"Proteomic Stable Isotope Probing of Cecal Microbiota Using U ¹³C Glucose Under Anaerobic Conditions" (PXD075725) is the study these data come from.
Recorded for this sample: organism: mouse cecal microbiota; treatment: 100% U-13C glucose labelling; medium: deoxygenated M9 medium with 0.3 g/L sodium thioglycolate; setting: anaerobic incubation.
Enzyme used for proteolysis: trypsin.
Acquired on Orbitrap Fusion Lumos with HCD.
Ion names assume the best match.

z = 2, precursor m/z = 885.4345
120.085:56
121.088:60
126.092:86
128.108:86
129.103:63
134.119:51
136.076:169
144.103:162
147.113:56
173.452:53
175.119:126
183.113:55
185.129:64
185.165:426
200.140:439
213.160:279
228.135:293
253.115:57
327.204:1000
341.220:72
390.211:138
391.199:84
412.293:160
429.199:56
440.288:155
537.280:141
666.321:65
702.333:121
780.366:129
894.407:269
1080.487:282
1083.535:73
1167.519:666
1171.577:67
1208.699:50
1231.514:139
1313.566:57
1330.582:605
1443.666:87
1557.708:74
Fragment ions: 175.119 [y1 +R] | 390.211 [y3 +SQ] | 537.280 [y4 +F] | 666.321 [y5 +E] | 780.366 [y6 +N] | 894.407 [y7 +N] | 1080.487 [y8 +W] | 1167.519 [y9 +S] | 1330.582 [y10 +Y] | 1443.666 [y11 +I] | 1557.708 [y12 +N] | 213.160 [b2 +VI] | 327.204 [b3 +N] | 440.288 [b4 +I] | 1313.566 [y10-NH3] | 185.165 [a2] | 412.293 [a4] | 200.140 [internal IN-CO] | 228.135 [internal IN] | 341.220 [internal INI] | 391.199 [internal NIY] | 136.076 [immonium Y]
Suggested sequence: VINIYSWNNEFSQR
Reliability: 99%
Close rivals: none
Precursor error: +0.7 ppm | Explained intensity: 81% | Cleavages seen: 11 of 13 | Neutral mass: 1768.854 Da | Order taken from the database: V1-I2, S12-Q13